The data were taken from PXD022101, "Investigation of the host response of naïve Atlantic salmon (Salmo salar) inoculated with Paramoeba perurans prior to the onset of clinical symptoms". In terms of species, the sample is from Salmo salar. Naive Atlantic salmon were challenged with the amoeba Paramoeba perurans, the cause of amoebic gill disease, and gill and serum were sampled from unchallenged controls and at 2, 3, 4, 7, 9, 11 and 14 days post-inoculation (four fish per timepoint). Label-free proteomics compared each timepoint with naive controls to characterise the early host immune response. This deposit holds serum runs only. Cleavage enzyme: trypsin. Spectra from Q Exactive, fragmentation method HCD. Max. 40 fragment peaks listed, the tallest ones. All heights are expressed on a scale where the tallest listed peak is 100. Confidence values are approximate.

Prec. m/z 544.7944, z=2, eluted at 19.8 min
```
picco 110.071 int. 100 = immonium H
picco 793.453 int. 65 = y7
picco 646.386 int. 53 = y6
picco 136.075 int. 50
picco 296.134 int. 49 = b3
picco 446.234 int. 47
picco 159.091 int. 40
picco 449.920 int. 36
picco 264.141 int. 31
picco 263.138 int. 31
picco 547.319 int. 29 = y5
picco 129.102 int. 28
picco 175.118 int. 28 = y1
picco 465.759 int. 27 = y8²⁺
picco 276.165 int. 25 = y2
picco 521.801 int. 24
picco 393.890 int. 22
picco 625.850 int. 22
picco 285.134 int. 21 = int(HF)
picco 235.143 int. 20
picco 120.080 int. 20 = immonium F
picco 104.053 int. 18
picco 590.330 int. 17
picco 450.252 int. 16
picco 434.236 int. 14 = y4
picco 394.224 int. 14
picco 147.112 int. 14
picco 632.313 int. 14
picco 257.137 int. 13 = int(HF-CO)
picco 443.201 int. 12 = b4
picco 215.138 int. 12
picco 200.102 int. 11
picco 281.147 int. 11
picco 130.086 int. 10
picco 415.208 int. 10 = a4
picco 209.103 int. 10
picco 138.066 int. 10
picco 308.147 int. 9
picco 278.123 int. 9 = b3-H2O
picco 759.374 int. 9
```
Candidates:
1. TGHFVLASTR (high)
Modified residues: none
Chemical formula: C48H77N15O14
Theoretical neutral mass: 1087.5774 Da
Matched intensity: 48%
Bond coverage: 7 of 9
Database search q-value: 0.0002
Protein: NAD(P)(+)--arginine ADP-ribosyltransferase (LOC106602776, A0A1S3RFN6)
Residues: 182-191
Taxon: Salmo salar
Stretches of unproven order: T1-G2, A7-S8